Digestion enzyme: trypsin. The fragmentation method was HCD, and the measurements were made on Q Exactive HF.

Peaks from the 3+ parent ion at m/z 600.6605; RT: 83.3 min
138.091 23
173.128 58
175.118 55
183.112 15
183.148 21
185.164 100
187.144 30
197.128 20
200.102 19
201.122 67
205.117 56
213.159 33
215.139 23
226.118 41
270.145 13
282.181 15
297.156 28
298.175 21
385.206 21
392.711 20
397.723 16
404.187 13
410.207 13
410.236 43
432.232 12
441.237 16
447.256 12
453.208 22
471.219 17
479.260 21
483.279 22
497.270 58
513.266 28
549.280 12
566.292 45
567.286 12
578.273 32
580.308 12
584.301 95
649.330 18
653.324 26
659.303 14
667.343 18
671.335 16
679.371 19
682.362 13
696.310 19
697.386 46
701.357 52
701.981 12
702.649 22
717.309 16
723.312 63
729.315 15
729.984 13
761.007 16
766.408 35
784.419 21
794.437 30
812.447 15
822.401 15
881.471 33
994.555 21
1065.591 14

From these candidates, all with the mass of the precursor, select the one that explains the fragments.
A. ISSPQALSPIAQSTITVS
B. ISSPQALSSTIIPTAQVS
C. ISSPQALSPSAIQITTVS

ISSPQALSPIAQSTITVS, labeled A.

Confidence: very high
Peak identities: 173.128 = a2 | 183.112 = b2-18 | 201.122 = b2 | 205.117 = y2 | 270.145 = b3-18 | 282.181 = internal PIA | 297.156 = internal PQA | 298.175 = internal LSP | 385.206 = b4 | 410.236 = internal PQAL | 497.270 = internal PQALS | 513.266 = b5 | 566.292 = b6-18 | 584.301 = b6 | 679.371 = b7-18 | 697.386 = b7 | 766.408 = b8-18 | 784.419 = b8 | 881.471 = b9 | 994.555 = b10 | 1065.591 = b11